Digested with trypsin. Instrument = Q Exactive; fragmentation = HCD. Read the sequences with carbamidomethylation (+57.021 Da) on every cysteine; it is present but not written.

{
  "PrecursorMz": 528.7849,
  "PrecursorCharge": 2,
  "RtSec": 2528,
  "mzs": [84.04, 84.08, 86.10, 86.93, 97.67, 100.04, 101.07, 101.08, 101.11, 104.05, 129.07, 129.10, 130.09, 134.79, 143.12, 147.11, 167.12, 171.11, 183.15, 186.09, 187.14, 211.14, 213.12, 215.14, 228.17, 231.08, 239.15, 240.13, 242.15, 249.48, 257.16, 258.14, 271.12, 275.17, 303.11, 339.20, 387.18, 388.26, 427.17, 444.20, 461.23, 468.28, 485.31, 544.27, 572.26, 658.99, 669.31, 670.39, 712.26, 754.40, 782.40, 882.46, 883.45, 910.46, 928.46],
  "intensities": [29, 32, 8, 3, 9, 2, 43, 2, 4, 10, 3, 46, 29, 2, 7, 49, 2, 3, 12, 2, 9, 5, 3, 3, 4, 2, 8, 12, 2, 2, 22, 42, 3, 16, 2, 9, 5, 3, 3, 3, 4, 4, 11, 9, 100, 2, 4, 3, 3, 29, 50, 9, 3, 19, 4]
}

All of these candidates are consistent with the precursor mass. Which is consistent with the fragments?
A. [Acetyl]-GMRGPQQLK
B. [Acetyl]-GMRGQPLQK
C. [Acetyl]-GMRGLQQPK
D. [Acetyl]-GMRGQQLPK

Best fit: B
Matched b and y ions by option: 9 for A, 13 for B, 7 for C and 9 for D.

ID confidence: very high
Identified fragments:
147.11,y1
275.17,y2
388.26,y3
485.31,y4
670.39,y6
100.04,b1
231.08,b2
387.18,b3
444.20,b4
572.26,b5
669.31,b6
782.40,b7
910.46,b8
129.10,y1-18
130.09,y1-17
257.16,y2-18
258.14,y2-17
468.28,y4-17
427.17,b4-17
544.27,a5
754.40,a7
882.46,a8
183.15,internal-PL-28
186.09,internal-GQ
211.14,internal-PL
242.15,internal-LQ
339.20,internal-QPL
84.04,imm Q-17
84.08,imm K-17
86.10,imm L/I
101.07,imm Q
101.11,imm K
104.05,imm M